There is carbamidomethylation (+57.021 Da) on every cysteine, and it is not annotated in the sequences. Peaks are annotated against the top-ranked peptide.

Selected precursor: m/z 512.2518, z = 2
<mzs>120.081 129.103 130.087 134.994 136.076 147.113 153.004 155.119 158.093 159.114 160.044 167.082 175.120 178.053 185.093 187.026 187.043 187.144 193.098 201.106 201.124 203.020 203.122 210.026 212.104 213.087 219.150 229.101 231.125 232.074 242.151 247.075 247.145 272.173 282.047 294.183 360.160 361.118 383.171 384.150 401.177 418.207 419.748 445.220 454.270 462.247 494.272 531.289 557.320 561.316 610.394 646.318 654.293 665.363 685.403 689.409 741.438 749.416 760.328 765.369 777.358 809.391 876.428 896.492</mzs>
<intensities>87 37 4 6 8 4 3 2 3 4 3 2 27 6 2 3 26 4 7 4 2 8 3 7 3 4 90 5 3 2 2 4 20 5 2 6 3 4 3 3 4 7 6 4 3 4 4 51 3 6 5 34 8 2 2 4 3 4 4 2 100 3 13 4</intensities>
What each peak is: [(175.12, "y1"), (531.29, "y4"), (646.32, "y5"), (777.36, "y6"), (876.43, "y7"), (247.15, "b2"), (158.09, "y1-NH3"), (760.33, "y6-NH3"), (219.15, "a2"), (242.15, "internal QL"), (247.08, "internal MD"), (120.08, "imm. F")]
Sequences that fit:
  FVMDQLDR	likely, 75%

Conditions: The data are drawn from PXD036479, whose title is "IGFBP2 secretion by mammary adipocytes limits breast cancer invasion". This sample is of Homo sapiens origin. Experimental condition: material: conditioned medium; extract: GFP-trap immunoprecipitation after DTBP cross-linking. Protease used: trypsin. Spectra from Q Exactive HF, fragmentation method HCD.